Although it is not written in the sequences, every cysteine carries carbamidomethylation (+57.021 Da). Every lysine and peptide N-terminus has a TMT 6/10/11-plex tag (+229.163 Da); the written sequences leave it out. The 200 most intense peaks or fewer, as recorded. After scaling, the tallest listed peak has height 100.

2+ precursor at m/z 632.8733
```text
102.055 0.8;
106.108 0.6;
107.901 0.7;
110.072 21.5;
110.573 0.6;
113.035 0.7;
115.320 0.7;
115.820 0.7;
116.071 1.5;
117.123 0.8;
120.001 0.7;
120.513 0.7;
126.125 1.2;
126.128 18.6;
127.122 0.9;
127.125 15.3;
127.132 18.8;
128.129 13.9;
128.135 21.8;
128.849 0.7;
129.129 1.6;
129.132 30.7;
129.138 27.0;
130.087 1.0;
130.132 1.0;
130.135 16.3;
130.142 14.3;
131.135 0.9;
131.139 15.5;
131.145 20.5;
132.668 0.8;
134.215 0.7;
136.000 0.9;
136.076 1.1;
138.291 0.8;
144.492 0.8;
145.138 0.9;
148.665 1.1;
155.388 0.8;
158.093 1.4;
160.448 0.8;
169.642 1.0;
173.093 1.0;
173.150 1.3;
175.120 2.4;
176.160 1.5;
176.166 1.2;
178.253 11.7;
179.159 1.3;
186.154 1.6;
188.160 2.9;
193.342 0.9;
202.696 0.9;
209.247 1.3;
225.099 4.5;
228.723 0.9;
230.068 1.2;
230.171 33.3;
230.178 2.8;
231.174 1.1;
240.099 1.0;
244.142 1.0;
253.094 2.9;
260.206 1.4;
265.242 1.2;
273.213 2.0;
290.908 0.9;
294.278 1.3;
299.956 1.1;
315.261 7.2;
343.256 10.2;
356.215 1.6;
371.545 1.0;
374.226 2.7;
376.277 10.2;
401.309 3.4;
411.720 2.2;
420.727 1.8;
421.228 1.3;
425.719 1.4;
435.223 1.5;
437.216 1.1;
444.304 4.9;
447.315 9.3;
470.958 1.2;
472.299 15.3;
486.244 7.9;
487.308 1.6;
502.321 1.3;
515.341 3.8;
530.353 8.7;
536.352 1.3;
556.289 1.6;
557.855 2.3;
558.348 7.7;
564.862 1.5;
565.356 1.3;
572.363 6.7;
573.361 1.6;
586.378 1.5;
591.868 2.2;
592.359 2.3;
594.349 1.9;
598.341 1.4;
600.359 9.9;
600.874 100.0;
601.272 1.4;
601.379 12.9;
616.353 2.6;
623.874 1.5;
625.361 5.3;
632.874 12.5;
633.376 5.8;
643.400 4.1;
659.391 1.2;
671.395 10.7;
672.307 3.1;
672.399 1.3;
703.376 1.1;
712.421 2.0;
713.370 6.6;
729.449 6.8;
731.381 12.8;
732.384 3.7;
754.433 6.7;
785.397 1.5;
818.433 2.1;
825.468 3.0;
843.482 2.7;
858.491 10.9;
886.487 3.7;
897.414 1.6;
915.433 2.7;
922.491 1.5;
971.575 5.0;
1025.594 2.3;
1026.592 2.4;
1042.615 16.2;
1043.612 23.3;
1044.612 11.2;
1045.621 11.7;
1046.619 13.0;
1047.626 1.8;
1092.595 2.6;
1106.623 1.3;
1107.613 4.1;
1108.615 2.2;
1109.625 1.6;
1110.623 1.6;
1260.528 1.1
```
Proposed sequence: LEQAM(+15.99)AK (very strong)
Modified residues: oxidation on M5
Calculated monoisotopic mass: 1263.7263 Da
Mass error: +4.6 ppm
Intensity explained: 63%
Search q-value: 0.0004
Labelled peaks:
376.28	y(1)
447.32	y(2)
594.35	y(3)
922.49	y(6)
343.26	b(1)
472.30	b(2)
600.36	b(3)
671.40	b(4)
818.43	b(5)
530.35	y(3)-CH4SO
729.45	y(5)-CH4SO
858.49	y(6)-CH4SO
754.43	b(5)-CH4SO
825.47	b(6)-CH4SO
315.26	a(1)
444.30	a(2)
572.36	a(3)
643.40	a(4)
600.87	precursor-CH4SO^2
623.87	precursor-H2O^2
632.87	precursor^2
102.06	imm(E)
230.17	tag ion
126.13	reporter
126.13	reporter
127.12	reporter
127.13	reporter
127.13	reporter
128.13	reporter
128.14	reporter
129.13	reporter
129.13	reporter
129.14	reporter
130.13	reporter
130.14	reporter
130.14	reporter
131.14	reporter
131.14	reporter
131.15	reporter
231.17	tag ion iso1
573.36	a(3) iso1
601.38	precursor-CH4SO^2 iso1
633.38	precursor^2 iso1
672.40	b(4) iso1

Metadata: The sample was sourced from Desulfitobacterium hafniense DCB-2. The sample: strain: DCB-2; material: cells; extract: OFF-Gel peptide fraction; fraction: 04. Digest: trypsin. Recorded with HCD fragmentation (instrument: Orbitrap Fusion Lumos).